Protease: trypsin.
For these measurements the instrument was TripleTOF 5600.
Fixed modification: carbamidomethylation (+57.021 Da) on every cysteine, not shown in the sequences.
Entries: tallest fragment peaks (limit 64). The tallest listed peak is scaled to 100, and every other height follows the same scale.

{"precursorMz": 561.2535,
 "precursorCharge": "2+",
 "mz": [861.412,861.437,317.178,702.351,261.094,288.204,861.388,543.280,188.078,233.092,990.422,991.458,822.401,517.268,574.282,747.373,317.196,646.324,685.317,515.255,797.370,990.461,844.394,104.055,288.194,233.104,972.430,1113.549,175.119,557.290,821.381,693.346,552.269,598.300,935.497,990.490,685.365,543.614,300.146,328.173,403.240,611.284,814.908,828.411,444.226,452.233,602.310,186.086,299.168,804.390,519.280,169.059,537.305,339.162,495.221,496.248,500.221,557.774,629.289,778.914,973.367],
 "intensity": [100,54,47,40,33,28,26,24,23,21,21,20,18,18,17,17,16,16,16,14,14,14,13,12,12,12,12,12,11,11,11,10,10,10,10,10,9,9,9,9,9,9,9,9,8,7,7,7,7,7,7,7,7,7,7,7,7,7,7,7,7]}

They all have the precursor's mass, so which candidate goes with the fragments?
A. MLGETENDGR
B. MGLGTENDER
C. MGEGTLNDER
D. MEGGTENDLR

D, sequence MEGGTENDLR. Matched b and y ions stand at 2 for A, 2 for B, 5 for C and 9 for D.

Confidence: very high
What each peak is: [(175.12, "y1 +R"), (288.20, "y2 +L"), (403.24, "y3 +D"), (517.27, "y4 +N"), (646.32, "y5 +E"), (747.37, "y6 +T"), (804.39, "y7 +G"), (861.41, "y8 +G"), (990.46, "y9 +E"), (261.09, "b2 +ME"), (629.29, "y5-NH3"), (844.39, "y8-NH3"), (972.43, "y9-H2O"), (233.09, "a2"), (104.06, "M immonium")]